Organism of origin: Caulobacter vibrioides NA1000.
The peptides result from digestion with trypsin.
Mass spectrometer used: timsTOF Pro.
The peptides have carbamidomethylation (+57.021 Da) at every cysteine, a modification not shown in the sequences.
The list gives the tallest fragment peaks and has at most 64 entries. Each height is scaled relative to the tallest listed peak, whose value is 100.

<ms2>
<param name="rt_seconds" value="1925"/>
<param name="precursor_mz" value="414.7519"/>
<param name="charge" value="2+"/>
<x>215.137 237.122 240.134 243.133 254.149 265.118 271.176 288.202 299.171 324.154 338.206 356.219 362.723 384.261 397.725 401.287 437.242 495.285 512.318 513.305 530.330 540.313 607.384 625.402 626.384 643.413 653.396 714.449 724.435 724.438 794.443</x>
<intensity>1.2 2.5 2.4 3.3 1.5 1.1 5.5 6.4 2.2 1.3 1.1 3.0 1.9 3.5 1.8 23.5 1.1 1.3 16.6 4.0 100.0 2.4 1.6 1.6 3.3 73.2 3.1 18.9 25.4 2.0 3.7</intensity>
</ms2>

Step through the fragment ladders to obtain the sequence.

For precursor m/z 414.7519 and charge 2+: neutral mass 827.489 Da.

The y series goes from the C-terminus, and its starting value is water plus a proton (19.018):
y2 288.202: +269.184 = a gap that could be L/I + R
y3 401.287: +113.085 = L/I
y4 530.330: +129.043 = E
y5 643.413: +113.083 = L/I
y6 714.449: +71.036 = A
Last y ion to whole peptide (MH+): 114.05 = N

What the steps support is NALEL[269.184 Da]; they leave the rest open. L stands for leucine or isoleucine, which have the same mass.

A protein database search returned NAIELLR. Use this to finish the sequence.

Gap 269.184 -> LR (269.185)
Calculated mass 827.487 Da; observed 827.489 Da.

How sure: confident
What each peak is: 530.330 is y4 | 643.413 is y5 | 401.287 is y3 | 714.449 is y6 | 512.318 is y4-18 | 288.202 is y2 | 271.176 is a3 | 513.305 is y4-17 | 384.261 is y3-17 | 243.133 is IE internal | 626.384 is y5-17 | 356.219 is IEL internal | 299.171 is b3 | 625.402 is y5-18 | 215.137 is IE-28 internal | 338.206 is IEL-18 internal